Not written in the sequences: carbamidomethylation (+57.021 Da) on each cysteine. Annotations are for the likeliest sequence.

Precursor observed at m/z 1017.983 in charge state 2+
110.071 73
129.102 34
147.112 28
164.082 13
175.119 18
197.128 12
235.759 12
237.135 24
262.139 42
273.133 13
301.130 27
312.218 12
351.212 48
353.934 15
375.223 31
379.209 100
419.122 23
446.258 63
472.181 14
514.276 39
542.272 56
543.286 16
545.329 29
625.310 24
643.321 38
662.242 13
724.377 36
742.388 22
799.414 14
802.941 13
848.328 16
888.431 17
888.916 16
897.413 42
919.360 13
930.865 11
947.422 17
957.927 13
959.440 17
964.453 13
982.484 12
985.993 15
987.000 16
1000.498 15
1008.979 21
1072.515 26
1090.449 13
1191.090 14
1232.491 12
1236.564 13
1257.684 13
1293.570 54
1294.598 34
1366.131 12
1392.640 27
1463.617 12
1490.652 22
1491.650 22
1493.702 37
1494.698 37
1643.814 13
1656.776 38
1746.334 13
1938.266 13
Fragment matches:
- b4, 379.209
- immonium H, 110.071
- y4, 446.258
- b5, 542.272
- y11, 1293.570
- a4, 351.212
- y15^2, 897.413
- y2, 262.139
- a5, 514.276
- b6, 643.321
- y14, 1656.776
- y13 isotope, 1494.698
- y13, 1493.702
- b7-H2O, 724.377
- y1-H2O, 129.102
- y3, 375.223
- y5, 545.329
- y1, 147.112
- internal-HY, 301.130
- y12, 1392.640
- b10, 1072.515
- b6-H2O, 625.310
- internal-VH, 237.135
- internal-CEE, 419.122
- b7, 742.388
- b13 isotope, 1491.650
- b13, 1490.652
- prec-H2O^2, 1008.979
- b9, 959.440
- b8, 799.414
- internal-HY-CO, 273.133
- y10, 1236.564
Top hit: AAVHYTVGCLCEEVALDK [very strong]
Elemental formula: C87H139N23O29S2; Calculated mass: 2033.9550 Da; Backbone bonds with an ion: 13 of 17; Measured neutral mass: 2033.951 Da; Residues whose order the peaks leave open: A1-V3, C11-E13

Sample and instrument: Recorded for this sample: run type: standard. The fragments were produced by HCD. Source: synthetic peptides.